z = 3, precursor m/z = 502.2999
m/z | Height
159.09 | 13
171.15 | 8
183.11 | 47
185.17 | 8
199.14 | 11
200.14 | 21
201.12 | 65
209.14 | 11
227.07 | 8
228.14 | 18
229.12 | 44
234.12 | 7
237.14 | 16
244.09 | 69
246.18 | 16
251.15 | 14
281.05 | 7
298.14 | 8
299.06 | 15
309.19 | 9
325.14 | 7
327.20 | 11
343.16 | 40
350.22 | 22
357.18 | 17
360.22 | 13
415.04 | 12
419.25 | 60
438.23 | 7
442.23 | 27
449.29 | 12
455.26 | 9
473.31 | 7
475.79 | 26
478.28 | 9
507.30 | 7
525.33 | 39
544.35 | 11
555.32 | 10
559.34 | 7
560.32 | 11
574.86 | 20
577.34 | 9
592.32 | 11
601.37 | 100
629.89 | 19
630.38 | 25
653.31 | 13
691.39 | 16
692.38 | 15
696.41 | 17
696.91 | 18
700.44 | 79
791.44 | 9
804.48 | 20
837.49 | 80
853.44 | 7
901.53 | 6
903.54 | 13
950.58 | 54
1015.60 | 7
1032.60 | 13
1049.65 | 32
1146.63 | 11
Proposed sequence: LDQVVIHVGALNVK (99%)
Molecular formula: C68H117N19O19 | Monoisotopic mass: 1503.8773 Da | Error: +0.4 ppm | Explained intensity: 74% | Bond coverage: 12 of 13 | Stretches of unproven order: V13-K14
Fragment ions: 246.18 y2, 360.22 y3, 473.31 y4, 544.35 y5, 601.37 y6, 700.44 y7, 837.49 y8, 419.25 y8 2+, 950.58 y9, 475.79 y9 2+, 1049.65 y10, 525.33 y10 2+, 574.86 y11 2+, 696.41 y13 2+, 229.12 b2, 357.18 b3, 555.32 b5, 630.38 y12-NH3 2+, 438.23 b4-H2O, 201.12 a2, 171.15 VV-CO internal, 199.14 VV internal, 200.14 QV-CO internal, 209.14 HV-CO internal, 228.14 QV internal, 237.14 HV internal, 244.09 DQ internal, 251.15 IH internal, 327.20 QVV internal, 343.16 DQV internal, 350.22 VIH internal, 442.23 DQVV internal, 449.29 VVIH internal, 696.91 y13 2+ isotope

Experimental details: Sample species: Mus musculus. Peptides were generated by digestion with trypsin. Instrument: Orbitrap Exploris 480 (fragmentation by HCD).